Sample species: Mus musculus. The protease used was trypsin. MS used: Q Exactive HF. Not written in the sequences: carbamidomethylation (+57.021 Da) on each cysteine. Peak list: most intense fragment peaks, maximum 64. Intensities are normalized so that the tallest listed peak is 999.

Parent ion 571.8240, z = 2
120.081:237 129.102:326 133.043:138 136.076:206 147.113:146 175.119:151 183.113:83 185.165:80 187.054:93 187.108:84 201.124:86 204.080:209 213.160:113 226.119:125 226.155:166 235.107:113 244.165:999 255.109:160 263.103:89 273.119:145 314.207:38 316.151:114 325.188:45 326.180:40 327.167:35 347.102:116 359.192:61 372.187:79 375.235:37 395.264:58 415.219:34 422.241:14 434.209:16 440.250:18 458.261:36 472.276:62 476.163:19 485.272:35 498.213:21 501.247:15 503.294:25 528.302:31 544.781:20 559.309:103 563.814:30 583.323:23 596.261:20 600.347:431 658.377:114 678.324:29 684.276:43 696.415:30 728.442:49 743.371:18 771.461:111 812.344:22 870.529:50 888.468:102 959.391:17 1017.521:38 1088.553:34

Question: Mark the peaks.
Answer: 147.113 -> y1 +K, 244.165 -> y2 +P, 359.192 -> y3 +D, 458.261 -> y4 +V, 559.309 -> y5 +T, 658.377 -> y6 +V, 771.461 -> y7 +L, 870.529 -> y8 +V, 273.119 -> b3 +GSQ, 372.187 -> b4 +V, 485.272 -> b5 +L, 129.102 -> y1-H2O, 226.155 -> y2-H2O, 440.250 -> y4-H2O, 255.109 -> b3-H2O, 314.207 -> internal-LVT, 316.151 -> internal-TVD, 415.219 -> internal-VTVD

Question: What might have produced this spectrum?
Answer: GSQVLVTVDPK
How sure: 99%

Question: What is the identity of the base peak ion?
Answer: The identity of the m/z 244.165 peak is y2: the last 2 residues (PK), charge 1+.

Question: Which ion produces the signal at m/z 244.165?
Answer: At m/z 244.165: y2, corresponding to the last 2 residues (PK), charge 1+.

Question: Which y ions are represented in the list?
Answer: y1, y2, y3, y4, y5, y6, y7 and y8.

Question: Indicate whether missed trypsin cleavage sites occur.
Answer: No missed cleavages.